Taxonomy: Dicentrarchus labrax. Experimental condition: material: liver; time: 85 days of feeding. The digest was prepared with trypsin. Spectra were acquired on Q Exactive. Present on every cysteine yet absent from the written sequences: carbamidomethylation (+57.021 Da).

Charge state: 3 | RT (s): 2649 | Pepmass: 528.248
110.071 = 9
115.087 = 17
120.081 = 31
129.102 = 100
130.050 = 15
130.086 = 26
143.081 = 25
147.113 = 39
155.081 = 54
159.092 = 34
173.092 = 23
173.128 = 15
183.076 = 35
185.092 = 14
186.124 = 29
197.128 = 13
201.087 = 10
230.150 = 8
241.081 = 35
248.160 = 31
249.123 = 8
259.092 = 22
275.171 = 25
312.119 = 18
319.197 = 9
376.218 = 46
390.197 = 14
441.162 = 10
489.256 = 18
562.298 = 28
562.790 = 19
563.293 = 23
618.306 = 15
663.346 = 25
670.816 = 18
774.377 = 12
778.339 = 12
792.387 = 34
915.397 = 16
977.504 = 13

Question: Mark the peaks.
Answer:
y1 +K: 147.113
y2 +T: 248.160
y3 +A: 319.197
y4 +G: 376.218
y5 +W: 562.298
y6 +T: 663.346
y7 +E: 792.387
y9 +GK: 977.504
y9(2+): 489.256
y10(2+) +F: 562.790
b2 +EA: 201.087
y1-H2O: 129.102
y1-NH3: 130.086
y2-H2O: 230.150
y7-H2O: 774.377
y11-H2O(2+): 618.306
b2-H2O: 183.076
b3-H2O: 312.119
b4-H2O: 441.162
a2: 173.092
int GK: 186.124
int EE-H2O: 241.081
int EE: 259.092
Imm-F: 120.081
Imm-W: 159.092
y10(2+) 13C: 563.293

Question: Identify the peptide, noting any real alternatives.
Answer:
  EAEEFGKETWGATK (90%)